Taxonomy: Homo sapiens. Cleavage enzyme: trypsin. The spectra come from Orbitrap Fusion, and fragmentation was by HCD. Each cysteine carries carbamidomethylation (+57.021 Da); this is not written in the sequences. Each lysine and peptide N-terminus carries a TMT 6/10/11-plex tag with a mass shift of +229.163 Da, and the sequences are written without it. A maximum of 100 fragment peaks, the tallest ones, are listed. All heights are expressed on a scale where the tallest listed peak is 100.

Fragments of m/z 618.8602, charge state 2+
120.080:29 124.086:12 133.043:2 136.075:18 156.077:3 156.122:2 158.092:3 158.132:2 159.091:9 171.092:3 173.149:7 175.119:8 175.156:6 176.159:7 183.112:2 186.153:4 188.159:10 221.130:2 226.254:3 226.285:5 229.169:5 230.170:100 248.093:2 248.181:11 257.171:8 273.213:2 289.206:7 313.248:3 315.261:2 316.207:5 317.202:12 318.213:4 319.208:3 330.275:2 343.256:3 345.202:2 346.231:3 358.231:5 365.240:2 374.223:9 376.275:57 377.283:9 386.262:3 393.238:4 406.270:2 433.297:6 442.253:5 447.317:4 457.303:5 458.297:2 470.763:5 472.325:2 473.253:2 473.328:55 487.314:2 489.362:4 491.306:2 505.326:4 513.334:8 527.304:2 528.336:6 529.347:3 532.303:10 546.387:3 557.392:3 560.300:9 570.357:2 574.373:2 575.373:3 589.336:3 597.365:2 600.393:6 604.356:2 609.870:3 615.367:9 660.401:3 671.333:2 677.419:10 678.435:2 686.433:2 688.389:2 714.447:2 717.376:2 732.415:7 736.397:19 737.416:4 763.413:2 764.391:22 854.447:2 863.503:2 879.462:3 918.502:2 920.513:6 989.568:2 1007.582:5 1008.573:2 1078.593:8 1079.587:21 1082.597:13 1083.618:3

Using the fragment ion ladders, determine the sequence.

The precursor has m/z 618.8602 and charge 2+, which gives a neutral mass of 1235.706 Da.

y series (read from the C-terminus; start 19.018, water plus a proton):
y1 376.275: +357.257 = K(+229.16)
y2 473.328: +97.053 = P
y4 677.419: +204.091 = a gap that may be F + G (this step gives no order)
y5 863.503: +186.084 = W
y6 920.513: +57.010 = G
The gap from the last y ion to the whole peptide (MH+) is 316.20, which corresponds to S with the terminal +229.16

With a proton (1.007) as the starting point, the b ladder from the N-terminus reads:
b1 317.202: +316.195 = S with the terminal +229.16
b2 374.223: +57.021 = G
b3 560.300: +186.077 = W
b5 764.391: +204.091 = a gap that may be F + G (this step gives no order)
From the last b ion to the whole peptide (MH+ - H2O): 454.31 = a gap that may be K(+229.16) + P (this step gives no order)

Result: SGW<204.091>PK, incomplete where a mass is shown.

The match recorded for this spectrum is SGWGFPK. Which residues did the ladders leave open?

GF accounts for the 204.091 gap (calc. 204.090).
Peptide mass: 1235.707 Da (calculated).

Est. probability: 85%
Fragment ions: 120.080 imm(F), 159.091 imm(W), 230.170 tag ion, 289.206 a1, 317.202 b1, 346.231 a2, 374.223 b2, 376.275 y1, 473.328 y2, 532.303 a3, 560.300 b3, 677.419 y4, 736.397 a5, 764.391 b5, 863.503 y5, 920.513 y6